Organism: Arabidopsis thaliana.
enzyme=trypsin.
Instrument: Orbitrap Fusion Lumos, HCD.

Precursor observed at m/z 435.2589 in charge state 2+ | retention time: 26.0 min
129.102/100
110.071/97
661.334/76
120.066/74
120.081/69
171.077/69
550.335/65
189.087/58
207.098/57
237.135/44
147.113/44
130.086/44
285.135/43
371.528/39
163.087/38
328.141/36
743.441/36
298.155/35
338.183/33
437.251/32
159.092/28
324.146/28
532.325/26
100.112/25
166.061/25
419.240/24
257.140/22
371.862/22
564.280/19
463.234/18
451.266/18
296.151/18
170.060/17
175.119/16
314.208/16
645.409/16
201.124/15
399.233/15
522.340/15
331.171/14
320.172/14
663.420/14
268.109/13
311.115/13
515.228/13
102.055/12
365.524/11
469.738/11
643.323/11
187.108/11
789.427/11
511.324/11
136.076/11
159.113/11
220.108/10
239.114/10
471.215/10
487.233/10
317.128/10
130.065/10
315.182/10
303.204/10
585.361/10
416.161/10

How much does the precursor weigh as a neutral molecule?
Using (m/z − 1.00728) × 2, the mass is 868.503 Da.

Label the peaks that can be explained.
120.066,y1+
207.098,y2+
237.135,b2+
338.183,b3+
437.251,b4+
550.335,b5+
663.420,b6+
102.055,y1-H2O+
189.087,y2-H2O+
320.172,b3-H2O+
419.240,b4-H2O+
645.409,b6-H2O+
522.340,a5+
314.208,int. TVL
451.266,int. HTVL
110.071,H immonium

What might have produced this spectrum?
VHTVLIST (confident, 99%)

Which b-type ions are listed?
b2, b3, b4, b5 and b6.

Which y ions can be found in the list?
y1 and y2.